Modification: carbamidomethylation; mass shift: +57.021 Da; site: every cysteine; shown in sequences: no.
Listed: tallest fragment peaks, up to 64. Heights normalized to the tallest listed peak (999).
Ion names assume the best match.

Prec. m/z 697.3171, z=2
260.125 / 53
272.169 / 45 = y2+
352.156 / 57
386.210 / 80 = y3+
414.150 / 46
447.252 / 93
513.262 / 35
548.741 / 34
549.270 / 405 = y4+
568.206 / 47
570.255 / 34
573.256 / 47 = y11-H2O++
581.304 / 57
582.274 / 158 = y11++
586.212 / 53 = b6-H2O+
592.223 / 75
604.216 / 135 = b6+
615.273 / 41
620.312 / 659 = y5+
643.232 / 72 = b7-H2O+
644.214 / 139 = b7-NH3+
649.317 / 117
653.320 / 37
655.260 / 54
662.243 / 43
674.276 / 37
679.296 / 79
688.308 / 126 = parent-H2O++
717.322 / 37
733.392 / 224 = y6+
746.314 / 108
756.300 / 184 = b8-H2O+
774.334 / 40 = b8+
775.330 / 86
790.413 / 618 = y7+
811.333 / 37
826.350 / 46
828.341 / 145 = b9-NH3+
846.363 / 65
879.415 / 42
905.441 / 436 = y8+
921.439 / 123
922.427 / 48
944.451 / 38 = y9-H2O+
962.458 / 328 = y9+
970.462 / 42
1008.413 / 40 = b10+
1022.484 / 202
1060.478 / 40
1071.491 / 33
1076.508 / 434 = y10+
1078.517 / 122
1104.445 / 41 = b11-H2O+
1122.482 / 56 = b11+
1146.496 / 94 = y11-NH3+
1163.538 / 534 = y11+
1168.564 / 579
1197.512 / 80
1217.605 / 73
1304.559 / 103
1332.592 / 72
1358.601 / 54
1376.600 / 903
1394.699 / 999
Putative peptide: TESNGDGLAYNPR, 0.99
Modified residues: none
Chemical formula: C57H88N18O23
Calculated monoisotopic mass: 1392.6270 Da
Share of listed intensity explained: 51%
Protein: Tyrosinase copper-binding domain-containing protein (PDIGIT_LOCUS9037, A0A9W4UHT5)
Taxon: Periconia digitata
Neutral mass: 1392.620 Da

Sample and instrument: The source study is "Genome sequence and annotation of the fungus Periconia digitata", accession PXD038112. Material from Periconia digitata was analysed. Sample conditions: strain: Y3 (CNCM I-4278); material: mycelium. Peptides were generated by digestion with trypsin. Data acquired on timsTOF Pro.